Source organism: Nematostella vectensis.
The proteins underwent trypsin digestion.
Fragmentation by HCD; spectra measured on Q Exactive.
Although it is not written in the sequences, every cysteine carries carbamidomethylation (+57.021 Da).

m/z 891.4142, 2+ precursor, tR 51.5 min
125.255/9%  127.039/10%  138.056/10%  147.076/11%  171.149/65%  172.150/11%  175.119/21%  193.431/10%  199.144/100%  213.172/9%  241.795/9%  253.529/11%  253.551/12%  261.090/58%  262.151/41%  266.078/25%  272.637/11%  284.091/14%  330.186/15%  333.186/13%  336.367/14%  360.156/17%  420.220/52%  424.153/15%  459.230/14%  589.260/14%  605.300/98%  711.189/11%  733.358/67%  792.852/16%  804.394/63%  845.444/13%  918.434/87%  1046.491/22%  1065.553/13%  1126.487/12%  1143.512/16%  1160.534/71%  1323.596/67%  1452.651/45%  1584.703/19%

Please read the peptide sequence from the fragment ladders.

The precursor, m/z 891.4142 with charge state 2+, has neutral mass 1780.814 Da.

y ladder from the C-terminus, baseline water + proton = 19.018:
y1 175.119: +156.101 = R
y2 262.151: +87.032 = S
y3 333.186: +71.035 = A
y4 420.220: +87.034 = S
y6 605.300: +185.080 = possibly A + N, or G + Q (order not shown)
y7 733.358: +128.058 = Q
y8 804.394: +71.036 = A
y9 918.434: +114.040 = N
y10 1046.491: +128.057 = Q
y11 1160.534: +114.043 = N
y12 1323.596: +163.062 = Y
y13 1452.651: +129.055 = E
Last y ion to whole peptide (MH+): 329.17 = a stretch that the mass alone does not identify

b series, reading in from the N-terminus, initial value a proton (1.007):
b2 199.144: +198.137 = maybe V + V
b3 330.186: +131.042 = M
b4 459.230: +129.044 = E

These steps get as far as [198.137]MEYNQNAQ[185.080]SASR, leaving the gaps open.

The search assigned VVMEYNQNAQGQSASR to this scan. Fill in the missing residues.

VV accounts for the 198.137 gap (calc. 198.137).
GQ accounts for the 185.080 gap (calc. 185.080).
Its calculated mass is 1780.816 Da, and the precursor gives 1780.814.

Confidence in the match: 0.99
Fragment ions: y1 (175.119) | y2 (262.151) | y3 (333.186) | y4 (420.220) | y6 (605.300) | y7 (733.358) | y8 (804.394) | y9 (918.434) | y10 (1046.491) | y11 (1160.534) | y12 (1323.596) | y13 (1452.651) | b2 (199.144) | b3 (330.186) | b4 (459.230) | y11-17 (1143.512) | a2 (171.149) | int(ME) (261.090) | int(VME) (360.156) | int(MEY) (424.153)